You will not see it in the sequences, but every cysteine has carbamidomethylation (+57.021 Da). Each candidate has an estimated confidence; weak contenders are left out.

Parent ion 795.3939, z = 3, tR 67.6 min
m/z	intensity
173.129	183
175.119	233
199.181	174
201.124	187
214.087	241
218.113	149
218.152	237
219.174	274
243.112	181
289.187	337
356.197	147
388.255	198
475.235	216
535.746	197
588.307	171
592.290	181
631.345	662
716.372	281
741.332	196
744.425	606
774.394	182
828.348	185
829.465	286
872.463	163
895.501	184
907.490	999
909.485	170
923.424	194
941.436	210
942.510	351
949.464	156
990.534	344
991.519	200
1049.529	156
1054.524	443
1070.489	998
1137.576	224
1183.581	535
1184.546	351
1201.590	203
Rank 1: not identified

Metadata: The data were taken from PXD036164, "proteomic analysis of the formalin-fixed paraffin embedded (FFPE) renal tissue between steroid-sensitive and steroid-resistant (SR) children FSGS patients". This one is from Homo sapiens. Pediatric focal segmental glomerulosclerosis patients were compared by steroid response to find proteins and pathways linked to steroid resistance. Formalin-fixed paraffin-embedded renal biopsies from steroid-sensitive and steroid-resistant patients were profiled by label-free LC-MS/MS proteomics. Digestion of the proteins employed trypsin. Data were collected with HCD fragmentation on Q Exactive HF.